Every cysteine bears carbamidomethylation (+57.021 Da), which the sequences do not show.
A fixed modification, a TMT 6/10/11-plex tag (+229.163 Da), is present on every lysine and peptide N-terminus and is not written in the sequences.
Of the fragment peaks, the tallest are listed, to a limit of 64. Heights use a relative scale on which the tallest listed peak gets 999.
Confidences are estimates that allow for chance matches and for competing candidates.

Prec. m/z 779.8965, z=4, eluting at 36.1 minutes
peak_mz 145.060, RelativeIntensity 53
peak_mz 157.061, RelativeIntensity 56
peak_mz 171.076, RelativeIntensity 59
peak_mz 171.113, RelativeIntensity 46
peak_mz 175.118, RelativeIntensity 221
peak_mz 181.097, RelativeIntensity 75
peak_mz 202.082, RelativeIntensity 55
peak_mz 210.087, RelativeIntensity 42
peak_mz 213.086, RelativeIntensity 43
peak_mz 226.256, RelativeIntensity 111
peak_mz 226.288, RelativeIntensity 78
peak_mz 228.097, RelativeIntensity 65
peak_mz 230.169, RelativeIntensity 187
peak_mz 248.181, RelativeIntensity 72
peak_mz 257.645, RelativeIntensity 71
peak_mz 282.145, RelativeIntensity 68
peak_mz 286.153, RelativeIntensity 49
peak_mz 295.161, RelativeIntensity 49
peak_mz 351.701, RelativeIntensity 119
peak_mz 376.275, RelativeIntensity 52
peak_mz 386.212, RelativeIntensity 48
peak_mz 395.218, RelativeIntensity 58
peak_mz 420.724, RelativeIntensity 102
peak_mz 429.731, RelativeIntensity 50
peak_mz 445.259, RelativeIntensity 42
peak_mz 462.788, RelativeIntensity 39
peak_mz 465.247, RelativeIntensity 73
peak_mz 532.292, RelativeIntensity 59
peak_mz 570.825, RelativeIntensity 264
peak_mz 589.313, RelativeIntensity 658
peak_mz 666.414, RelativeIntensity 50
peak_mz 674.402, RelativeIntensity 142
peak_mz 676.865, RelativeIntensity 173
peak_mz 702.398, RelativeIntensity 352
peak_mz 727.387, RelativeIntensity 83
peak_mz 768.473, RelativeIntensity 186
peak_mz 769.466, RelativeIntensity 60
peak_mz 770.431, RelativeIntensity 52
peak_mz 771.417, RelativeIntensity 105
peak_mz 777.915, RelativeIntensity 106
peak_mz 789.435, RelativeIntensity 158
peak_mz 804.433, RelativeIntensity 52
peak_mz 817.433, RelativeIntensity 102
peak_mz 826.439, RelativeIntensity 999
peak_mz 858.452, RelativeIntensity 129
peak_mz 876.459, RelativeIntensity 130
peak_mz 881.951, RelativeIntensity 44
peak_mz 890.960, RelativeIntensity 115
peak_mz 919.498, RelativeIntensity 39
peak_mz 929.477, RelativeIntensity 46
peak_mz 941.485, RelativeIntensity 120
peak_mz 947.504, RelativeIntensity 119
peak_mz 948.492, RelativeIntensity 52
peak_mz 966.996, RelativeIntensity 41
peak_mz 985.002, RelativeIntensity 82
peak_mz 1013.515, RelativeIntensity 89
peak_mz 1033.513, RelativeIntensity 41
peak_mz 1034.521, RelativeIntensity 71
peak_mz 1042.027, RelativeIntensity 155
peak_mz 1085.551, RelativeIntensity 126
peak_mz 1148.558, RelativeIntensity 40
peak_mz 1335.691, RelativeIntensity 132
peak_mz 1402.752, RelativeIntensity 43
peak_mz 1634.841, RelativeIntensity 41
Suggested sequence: TNSGISSASGGSTEPTTPDSERPAQALLR, probability 0.99
Elemental formula: C125[13C]4H215N38[15N]O50 | Precursor mass error: -0.5 ppm | Intensity explained: 77% | Bond coverage: 20 of 28 | From protein: Ral GTPase-activating protein subunit beta (RALGAPB, Q86X10) | Species: Homo sapiens | Order taken from the database: T1-N2, P18-D19, S20-E21, P23-L28
Peak labels: 145.060 (internal SG); 171.113 (internal GI); 175.118 (y1); 202.082 (internal NS); 213.086 (internal PD); 230.169 (intact tag); 445.259 (b2); 462.788 (y8++); 532.292 (b3); 570.825 (y10++); 589.313 (b4); 674.402 (a5); 676.865 (y12++); 702.398 (b5); 727.387 (y13++); 768.473 (y7); 771.417 (b6-H2O); 777.915 (y14++); 789.435 (b6); 817.433 (y15-H2O++); 826.439 (y15++); 858.452 (b7-H2O); 876.459 (b7); 881.951 (y16-H2O++); 890.960 (y16++); 919.498 (a8); 929.477 (b8-H2O); 941.485 (y17++); 947.504 (b8); 985.002 (y18++); 1013.515 (y19++); 1033.513 (y20-NH3++); 1034.521 (b9); 1042.027 (y20++); 1085.551 (y21++); 1148.558 (b11); 1335.691 (y12-NH3); 1634.841 (y15-NH3)

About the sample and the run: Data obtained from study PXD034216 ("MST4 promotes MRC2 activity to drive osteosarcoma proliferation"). This sample is of Homo sapiens origin. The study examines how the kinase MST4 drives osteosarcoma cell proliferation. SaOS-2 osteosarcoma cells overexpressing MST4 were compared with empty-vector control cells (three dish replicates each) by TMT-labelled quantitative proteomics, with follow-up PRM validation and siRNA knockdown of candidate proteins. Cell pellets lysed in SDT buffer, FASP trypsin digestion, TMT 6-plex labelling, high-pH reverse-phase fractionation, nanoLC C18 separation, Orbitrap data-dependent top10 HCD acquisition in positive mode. Protein cleavage by trypsin. Data were collected with HCD fragmentation on Orbitrap Fusion.